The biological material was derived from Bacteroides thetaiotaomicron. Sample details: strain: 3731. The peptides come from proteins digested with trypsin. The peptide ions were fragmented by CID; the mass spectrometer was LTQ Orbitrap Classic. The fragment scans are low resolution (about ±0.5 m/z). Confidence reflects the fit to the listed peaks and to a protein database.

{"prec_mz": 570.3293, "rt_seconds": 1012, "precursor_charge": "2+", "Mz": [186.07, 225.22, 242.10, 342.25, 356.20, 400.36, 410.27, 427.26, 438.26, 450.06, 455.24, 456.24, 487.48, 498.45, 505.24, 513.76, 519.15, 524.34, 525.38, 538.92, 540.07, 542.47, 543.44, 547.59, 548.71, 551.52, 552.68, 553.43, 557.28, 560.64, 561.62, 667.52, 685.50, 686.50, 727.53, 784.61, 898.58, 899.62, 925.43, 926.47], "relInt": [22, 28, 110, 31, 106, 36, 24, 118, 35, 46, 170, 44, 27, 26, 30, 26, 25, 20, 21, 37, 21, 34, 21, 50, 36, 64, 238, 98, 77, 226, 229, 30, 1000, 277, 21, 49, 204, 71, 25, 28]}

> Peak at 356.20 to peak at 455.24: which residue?
The interval measures 99.04 and matches valine (V), residue mass 99.07.

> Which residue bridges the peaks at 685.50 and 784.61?
A gap of 99.11 fits valine (V), residue mass 99.07.

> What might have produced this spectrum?
LQNVPTSPRK
Estimated probability: 99%

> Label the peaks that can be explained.
225.22 [b2-17], 242.10 [b2], 356.20 [b3], 400.36 [y3], 427.26 [a4], 438.26 [b4-17], 450.06 [y8(2+)], 455.24 [b4], 456.24 [b4 isotope], 487.48 [y4], 552.68 [b5], 561.62 [precursor-18(2+)], 667.52 [y6-18], 685.50 [y6], 686.50 [y6 isotope], 784.61 [y7], 898.58 [y8], 899.62 [y8 isotope]

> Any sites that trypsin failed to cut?
1, after R9.

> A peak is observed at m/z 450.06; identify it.
It is y8(2+) at m/z 450.06: the last 8 residues (NVPTSPRK), charge 2+.

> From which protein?
Large ribosomal subunit protein uL22 (rplV, Q8A481), residues 24 to 33.